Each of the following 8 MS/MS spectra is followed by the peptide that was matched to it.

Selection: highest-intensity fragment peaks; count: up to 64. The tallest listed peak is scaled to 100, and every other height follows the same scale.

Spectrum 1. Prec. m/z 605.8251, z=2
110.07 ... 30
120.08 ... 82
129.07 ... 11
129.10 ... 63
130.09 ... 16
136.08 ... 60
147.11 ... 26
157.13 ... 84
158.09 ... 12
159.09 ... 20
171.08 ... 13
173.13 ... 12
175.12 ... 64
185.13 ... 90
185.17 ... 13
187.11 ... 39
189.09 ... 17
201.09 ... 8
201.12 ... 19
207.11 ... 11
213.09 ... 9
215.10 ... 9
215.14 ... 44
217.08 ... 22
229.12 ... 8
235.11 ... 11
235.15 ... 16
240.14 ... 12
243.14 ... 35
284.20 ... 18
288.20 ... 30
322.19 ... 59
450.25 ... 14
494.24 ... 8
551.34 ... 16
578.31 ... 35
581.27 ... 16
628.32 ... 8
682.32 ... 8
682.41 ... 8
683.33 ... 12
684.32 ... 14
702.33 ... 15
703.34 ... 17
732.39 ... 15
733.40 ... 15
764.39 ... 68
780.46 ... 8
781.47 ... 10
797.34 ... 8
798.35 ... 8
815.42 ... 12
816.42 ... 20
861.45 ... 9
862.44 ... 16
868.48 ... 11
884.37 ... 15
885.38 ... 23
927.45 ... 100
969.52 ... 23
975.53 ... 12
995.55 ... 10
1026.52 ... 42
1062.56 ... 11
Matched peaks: 175.12 (y1 +R); 450.25 (y3 +FQ); 578.31 (y4 +Q); 764.39 (y5 +W); 927.45 (y6 +Y); 1026.52 (y7 +V); 185.13 (b2 +AL); 284.20 (b3 +V); 158.09 (y1-17); 157.13 (a2); 120.08 (imm. F); 136.08 (imm. Y); 159.09 (imm. W)
Leading candidate: ALVYWQFQR, 0.99
Intensity explained: 44%
Taxon: Homo sapiens
Order not fixed by the main ion series: A1-L2, F7-Q8

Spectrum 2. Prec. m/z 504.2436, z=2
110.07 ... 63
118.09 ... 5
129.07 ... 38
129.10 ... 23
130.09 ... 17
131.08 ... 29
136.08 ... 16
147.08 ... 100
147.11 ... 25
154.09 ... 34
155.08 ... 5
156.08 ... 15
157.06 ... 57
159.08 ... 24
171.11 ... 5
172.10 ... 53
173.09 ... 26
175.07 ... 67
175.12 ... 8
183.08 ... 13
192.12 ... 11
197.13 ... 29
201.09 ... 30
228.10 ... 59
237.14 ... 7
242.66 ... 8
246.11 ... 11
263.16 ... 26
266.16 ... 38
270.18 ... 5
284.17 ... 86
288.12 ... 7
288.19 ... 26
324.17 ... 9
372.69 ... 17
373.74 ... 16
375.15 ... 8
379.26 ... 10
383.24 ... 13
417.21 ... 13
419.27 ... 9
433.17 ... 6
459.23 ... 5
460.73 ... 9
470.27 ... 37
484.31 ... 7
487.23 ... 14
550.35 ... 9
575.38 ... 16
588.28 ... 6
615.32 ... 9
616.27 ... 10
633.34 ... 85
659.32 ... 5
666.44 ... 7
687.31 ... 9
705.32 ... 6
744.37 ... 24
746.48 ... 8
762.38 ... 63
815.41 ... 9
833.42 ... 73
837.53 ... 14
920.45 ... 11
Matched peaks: 147.11 (y1 +K); 284.17 (y2 +H); 383.24 (y3 +V); 470.27 (y4 +S); 633.34 (y5 +Y); 762.38 (y6 +E); 833.42 (y7 +A); 417.21 (y7^2); 920.45 (y8 +S); 460.73 (y8^2); 175.07 (b2 +SS); 246.11 (b3 +A); 375.15 (b4 +E); 129.10 (y1-18); 130.09 (y1-17); 266.16 (y2-18); 615.32 (y5-18); 744.37 (y6-18); 372.69 (y6-18^2); 815.41 (y7-18); 157.06 (b2-18); 228.10 (b3-18); 147.08 (a2); 131.08 (int SA-28); 159.08 (int SA); 173.09 (int AE-28); 183.08 (int AE-18); 201.09 (int AE); 237.14 (int VH); 288.12 (int SAE); 324.17 (int SVH); 487.23 (int YSVH); 110.07 (imm. H); 136.08 (imm. Y)
Leading candidate: SSAEYSVHK, 0.99
Intensity explained: 73%
Taxon: Homo sapiens
Order not fixed by the main ion series: none

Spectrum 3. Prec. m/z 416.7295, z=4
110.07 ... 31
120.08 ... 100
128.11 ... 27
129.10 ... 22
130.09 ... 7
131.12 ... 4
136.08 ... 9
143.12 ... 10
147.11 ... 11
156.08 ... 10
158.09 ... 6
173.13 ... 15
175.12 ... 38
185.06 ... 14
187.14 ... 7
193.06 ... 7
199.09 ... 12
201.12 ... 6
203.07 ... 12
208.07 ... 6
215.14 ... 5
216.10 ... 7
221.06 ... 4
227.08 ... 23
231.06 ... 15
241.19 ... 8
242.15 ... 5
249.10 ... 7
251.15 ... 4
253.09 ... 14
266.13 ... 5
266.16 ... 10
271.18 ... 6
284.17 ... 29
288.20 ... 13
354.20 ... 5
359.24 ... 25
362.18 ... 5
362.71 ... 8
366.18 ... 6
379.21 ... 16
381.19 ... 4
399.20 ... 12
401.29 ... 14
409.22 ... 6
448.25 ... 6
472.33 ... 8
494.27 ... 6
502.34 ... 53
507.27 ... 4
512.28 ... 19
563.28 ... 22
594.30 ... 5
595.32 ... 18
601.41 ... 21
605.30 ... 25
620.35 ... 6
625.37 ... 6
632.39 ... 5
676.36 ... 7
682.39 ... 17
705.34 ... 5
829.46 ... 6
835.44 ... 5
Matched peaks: 147.11 (y1 +K); 284.17 (y2 +H); 399.20 (y3 +D); 512.28 (y4 +L); 625.37 (y5 +L); 682.39 (y6 +G); 829.46 (y7 +F); 242.15 (b2 +IQ); 379.21 (b3 +H); 620.35 (b5 +LQ); 354.20 (b6^2 +S); 835.44 (b7 +Q); 129.10 (y1-18); 130.09 (y1-17); 266.16 (y2-18); 381.19 (y3-18); 494.27 (y4-18); 362.18 (b3-17); 409.22 (b7-18^2); 366.18 (int LDH); 507.27 (int QHLQ); 110.07 (imm. H); 120.08 (imm. F)
Leading candidate: IQHLQSQFGLLDHK, 0.99
Intensity explained: 40%
Taxon: Homo sapiens
Order not fixed by the main ion series: I1-Q2, L4-Q5

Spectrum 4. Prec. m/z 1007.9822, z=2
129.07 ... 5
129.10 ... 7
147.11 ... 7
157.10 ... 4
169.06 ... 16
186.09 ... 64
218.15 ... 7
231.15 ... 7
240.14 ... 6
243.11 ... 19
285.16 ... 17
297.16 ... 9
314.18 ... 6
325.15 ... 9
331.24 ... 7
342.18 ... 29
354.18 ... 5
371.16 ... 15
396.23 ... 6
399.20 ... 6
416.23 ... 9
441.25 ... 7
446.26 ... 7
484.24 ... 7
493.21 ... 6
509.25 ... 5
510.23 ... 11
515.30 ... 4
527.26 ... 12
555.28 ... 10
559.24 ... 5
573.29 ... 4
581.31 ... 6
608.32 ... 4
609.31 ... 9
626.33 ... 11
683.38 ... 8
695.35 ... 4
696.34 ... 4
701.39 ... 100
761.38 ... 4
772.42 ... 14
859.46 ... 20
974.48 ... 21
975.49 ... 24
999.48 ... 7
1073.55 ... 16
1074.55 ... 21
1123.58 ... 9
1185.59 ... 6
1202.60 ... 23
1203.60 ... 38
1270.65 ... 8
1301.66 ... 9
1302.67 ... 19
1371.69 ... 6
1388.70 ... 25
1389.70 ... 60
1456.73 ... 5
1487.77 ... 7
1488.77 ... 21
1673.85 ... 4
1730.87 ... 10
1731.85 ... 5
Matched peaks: 761.38 (y6); 1123.58 (y9 +FSK); 1270.65 (y10 +F); 1456.73 (y11 +W); 559.24 (b5); 297.16 (b3-18); 999.48 (p-17^2)
Leading candidate: KDAEDWFFSKTEELNR, 0.90
Intensity explained: 5%
Taxon: Homo sapiens
Order not fixed by the main ion series: K1-D5, F8-K10, T11-R16

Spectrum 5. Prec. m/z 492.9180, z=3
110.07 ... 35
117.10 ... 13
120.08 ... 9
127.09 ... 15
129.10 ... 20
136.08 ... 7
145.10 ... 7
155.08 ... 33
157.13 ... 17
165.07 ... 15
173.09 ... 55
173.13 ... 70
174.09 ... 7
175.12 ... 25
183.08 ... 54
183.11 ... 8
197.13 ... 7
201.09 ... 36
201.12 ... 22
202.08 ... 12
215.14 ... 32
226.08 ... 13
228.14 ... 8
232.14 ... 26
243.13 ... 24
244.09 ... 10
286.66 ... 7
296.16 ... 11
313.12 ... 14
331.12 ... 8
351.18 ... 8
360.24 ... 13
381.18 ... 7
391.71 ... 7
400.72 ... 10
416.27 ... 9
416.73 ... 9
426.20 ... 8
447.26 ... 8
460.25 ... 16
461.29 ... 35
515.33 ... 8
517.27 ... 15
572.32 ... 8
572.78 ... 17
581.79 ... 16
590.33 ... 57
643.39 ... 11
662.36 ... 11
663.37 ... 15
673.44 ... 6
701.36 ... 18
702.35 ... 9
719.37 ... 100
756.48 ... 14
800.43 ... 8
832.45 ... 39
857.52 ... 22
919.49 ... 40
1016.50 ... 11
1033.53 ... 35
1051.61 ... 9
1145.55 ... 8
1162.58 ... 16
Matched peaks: 175.12 (y1 +R); 232.14 (y2 +G); 1033.53 (y10); 517.27 (y10^2); 1162.58 (y11 +E); 581.79 (y11^2); 572.78 (b12^2); 1016.50 (y10-17); 1145.55 (y11-17); 701.36 (y14-18^2); 426.20 (b5-18)
Leading candidate: GLSGELGTRSGETGR, 0.90
Intensity explained: 16%
Taxon: Homo sapiens
Order not fixed by the main ion series: G1-G4, L6-E12

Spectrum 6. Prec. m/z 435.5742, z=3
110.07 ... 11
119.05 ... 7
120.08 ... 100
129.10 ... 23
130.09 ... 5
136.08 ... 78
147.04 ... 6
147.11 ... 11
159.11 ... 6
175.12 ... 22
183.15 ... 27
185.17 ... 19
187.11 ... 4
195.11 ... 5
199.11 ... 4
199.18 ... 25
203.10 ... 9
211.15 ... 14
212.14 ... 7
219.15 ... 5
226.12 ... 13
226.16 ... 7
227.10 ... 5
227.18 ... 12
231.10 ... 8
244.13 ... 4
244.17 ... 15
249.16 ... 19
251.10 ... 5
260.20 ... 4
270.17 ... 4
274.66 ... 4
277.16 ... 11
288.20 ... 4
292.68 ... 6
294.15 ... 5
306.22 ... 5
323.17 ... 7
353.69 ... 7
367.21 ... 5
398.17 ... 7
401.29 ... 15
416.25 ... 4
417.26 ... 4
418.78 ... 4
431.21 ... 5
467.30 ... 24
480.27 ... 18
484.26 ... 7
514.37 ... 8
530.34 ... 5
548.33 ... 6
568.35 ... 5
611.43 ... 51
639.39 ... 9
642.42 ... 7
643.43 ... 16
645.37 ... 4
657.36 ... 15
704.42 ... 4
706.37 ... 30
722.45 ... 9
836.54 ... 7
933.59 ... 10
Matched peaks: 147.11 (y1 +K); 294.15 (y2 +M[Oxidation]); 431.21 (y3 +H); 657.36 (y5 +LL); 129.10 (y1-18); 130.09 (y1-17); 367.21 (y3-64); 933.59 (y8-64); 110.07 (imm. H); 136.08 (imm. Y)
Leading candidate: YGSVIQLLHM[Oxidation]K, 0.90
Intensity explained: 21%
Taxon: Homo sapiens
Order not fixed by the main ion series: Y1-Q6

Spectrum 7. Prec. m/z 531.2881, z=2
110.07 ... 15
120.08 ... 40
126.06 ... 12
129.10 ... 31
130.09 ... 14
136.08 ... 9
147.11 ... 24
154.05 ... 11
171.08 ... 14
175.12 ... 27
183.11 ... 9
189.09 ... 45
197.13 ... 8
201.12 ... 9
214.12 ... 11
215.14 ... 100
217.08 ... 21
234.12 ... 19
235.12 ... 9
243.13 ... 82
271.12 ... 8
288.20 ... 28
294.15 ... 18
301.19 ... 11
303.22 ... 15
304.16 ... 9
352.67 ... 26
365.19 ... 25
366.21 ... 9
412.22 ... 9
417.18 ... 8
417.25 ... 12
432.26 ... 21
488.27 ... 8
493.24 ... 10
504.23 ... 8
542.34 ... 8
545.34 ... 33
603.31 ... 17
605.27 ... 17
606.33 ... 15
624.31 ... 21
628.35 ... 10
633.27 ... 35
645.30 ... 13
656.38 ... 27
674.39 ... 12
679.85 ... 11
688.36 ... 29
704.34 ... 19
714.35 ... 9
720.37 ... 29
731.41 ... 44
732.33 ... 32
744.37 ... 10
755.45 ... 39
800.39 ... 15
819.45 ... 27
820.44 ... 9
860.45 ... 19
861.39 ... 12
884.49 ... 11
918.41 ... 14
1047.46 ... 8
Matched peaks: 147.11 (y1 +K); 294.15 (y2 +M[Oxidation]); 365.19 (y3 +A); 493.24 (y4 +Q); 606.33 (y5 +L); 720.37 (y6 +N); 819.45 (y7 +V); 243.13 (b2 +LE); 129.10 (y1-18); 130.09 (y1-17); 301.19 (y3-64); 542.34 (y5-64); 656.38 (y6-64); 755.45 (y7-64); 884.49 (y8-64); 215.14 (a2)
Leading candidate: LEVNLQAM[Oxidation]K, 0.99
Intensity explained: 37%
Taxon: Homo sapiens
Order not fixed by the main ion series: L1-E2

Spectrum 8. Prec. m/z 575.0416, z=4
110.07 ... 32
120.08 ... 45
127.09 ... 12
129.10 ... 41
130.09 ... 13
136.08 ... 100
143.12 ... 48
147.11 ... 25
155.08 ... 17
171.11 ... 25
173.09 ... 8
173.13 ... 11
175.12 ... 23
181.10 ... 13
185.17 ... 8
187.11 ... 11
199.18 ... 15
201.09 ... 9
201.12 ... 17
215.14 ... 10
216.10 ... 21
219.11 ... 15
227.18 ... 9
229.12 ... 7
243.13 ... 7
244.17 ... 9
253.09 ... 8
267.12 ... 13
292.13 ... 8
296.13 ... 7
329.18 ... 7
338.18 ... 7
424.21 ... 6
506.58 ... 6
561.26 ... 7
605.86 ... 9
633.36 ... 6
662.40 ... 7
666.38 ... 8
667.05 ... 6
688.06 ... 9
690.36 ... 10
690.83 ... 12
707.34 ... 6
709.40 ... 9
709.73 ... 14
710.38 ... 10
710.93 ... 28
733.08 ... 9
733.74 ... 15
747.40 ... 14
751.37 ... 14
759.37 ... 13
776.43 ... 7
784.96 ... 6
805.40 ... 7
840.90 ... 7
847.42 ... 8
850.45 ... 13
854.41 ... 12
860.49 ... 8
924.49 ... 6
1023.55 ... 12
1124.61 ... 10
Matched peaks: 175.12 (y1 +R); 338.18 (y2 +Y); 847.42 (y6); 424.21 (y6^2); 690.83 (y11^2); 759.37 (y12^2 +H); 506.58 (y12^3); 840.90 (y13^2 +Y); 292.13 (b2 +YQ); 110.07 (imm. H); 120.08 (imm. F); 136.08 (imm. Y)
Leading candidate: YQLLVYHADSLFHDKEYR, 0.90
Intensity explained: 29%
Taxon: Homo sapiens
Order not fixed by the main ion series: Y1-Q2, L3-V5, A8-F12, H13-E16

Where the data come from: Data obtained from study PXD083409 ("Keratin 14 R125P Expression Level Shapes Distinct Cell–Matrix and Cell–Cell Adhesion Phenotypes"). The sample is from Homo sapiens. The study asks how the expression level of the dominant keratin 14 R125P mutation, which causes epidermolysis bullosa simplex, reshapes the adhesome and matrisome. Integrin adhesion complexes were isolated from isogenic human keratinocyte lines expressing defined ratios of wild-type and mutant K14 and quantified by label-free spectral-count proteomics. Recorded for this sample: material: integrin adhesion complexes from keratinocytes; time: 72 h culture; extract: DTBP-crosslinked integrin adhesion complex isolation, in-gel trypsin digestion. The proteins underwent trypsin digestion. Spectra were acquired on Q Exactive HF.